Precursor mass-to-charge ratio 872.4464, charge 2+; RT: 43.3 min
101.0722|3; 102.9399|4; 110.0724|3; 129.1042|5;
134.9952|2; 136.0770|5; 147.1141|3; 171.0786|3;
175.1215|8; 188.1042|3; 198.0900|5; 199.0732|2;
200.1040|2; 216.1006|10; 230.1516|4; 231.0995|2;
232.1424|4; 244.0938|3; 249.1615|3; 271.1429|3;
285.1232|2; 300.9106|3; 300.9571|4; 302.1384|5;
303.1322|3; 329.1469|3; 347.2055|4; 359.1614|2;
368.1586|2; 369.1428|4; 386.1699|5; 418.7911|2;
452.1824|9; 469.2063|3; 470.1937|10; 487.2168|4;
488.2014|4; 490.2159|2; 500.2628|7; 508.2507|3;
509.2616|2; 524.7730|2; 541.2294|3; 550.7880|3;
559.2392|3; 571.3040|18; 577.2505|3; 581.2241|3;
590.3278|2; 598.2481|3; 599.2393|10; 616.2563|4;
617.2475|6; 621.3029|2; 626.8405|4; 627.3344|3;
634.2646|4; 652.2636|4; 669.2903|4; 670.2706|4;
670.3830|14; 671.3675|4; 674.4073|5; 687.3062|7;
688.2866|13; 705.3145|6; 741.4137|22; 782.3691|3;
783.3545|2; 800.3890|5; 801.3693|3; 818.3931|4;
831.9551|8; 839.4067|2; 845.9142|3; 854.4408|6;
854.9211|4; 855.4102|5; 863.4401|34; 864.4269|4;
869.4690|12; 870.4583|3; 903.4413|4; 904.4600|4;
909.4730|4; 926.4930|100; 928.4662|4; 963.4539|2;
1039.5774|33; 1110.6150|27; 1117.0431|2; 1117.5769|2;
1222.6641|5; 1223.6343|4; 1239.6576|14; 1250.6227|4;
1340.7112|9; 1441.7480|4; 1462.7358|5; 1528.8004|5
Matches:
* QSSTTEAIGQAVAH[Oxidation]TAR - 90%
Elemental formula: C70H118N24O28; Calculated monoisotopic mass: 1742.8547 Da; Precursor mass error: +13.5 ppm; Share of listed intensity explained: 62%; Bonds covered: 13 of 16; Species: Brochothrix thermosphacta; Order not shown by the fragments: Q1-S2, A11-V12, T15-A16
Ion assignments: 926.49 [y9], 863.44 [prec-18^2+], 1039.58 [y10], 1110.62 [y11], 741.41 [y7], 571.30 [y5], 1239.66 [y12], 688.29 [b7-17], 869.47 [y8], 216.10 [b2], 1340.71 [y13], 175.12 [y1], 500.26 [y4], 687.31 [b7-18], 705.31 [b7], 617.25 [b6-17], 800.39 [b8-18], 302.14 [TEA internal], 198.09 [b2-18], 1528.80 [y15], 386.17 [b4-18], 909.47 [y9-17], 1441.75 [y14], 818.39 [b8], 488.20 [b5-17], 616.26 [b6-18], 347.21 [y3], 487.22 [b5-18], 801.37 [b8-17], 110.07 [H immonium], 303.13 [b3], 188.10 [a2], 101.07 [a1], 200.10 [QA internal], 231.10 [TE internal], 199.07 [b2-17], 285.12 [b3-18]

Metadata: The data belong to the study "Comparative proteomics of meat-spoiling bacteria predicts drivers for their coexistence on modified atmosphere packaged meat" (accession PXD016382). Digestion of the proteins employed trypsin. Tandem mass spectra were obtained on Q Exactive HF-X by means of HCD fragmentation.